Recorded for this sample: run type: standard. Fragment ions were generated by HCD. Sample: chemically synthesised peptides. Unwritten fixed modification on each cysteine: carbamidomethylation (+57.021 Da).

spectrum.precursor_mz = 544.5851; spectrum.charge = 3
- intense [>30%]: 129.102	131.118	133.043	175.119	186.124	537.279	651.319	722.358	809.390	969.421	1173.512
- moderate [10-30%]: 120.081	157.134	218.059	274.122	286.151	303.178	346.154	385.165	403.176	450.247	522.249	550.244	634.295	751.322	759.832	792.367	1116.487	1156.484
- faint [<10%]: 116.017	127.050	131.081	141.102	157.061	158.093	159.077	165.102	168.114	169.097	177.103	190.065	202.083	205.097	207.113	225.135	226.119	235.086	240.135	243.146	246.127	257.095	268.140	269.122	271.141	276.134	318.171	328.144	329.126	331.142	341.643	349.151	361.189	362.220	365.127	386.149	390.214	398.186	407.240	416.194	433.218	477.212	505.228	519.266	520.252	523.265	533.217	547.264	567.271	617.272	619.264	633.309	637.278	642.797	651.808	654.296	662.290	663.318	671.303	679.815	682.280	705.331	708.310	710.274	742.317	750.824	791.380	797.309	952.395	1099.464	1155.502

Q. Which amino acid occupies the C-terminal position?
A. Arginine (R).

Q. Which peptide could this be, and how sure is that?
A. ICGKGFCSANSFQR
Estimated probability: 99%

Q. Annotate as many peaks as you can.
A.
651.319: y5
1173.512: y10
537.279: y4
809.390: y7
969.421: y8
722.358: y6
175.119: y1
133.043: Imm-C(cam)
186.124: internal GK
450.247: y3
120.081: Imm-F
286.151: y2-NH3
1116.487: y9
634.295: y5-NH3
303.178: y2
403.176: b7-H2O++
346.154: internal CGK
759.832: y13++
218.059: internal CG
274.122: b2
1156.484: y10-NH3
792.367: y7-NH3
751.322: y13-NH3++
246.127: a2
952.395: y8-NH3
679.815: y12++
365.127: internal GFC
705.331: y6-NH3
276.134: internal FQ
177.103: internal GF-CO
791.380: y7-H2O
331.142: b3
158.093: y1-NH3
750.824: y13-H2O++
633.309: y5-H2O
433.218: y3-NH3
243.146: internal GKG
520.252: y4-NH3
190.065: internal CG-CO
642.797: y11-NH3++
390.214: internal GKGF
131.081: internal SA-CO
202.083: internal NS
1099.464: y9-NH3
205.097: internal GF
349.151: internal NSF
159.077: internal SA
1155.502: y10-H2O
671.303: y12-NH3++
519.266: y4-H2O
477.212: internal NSFQ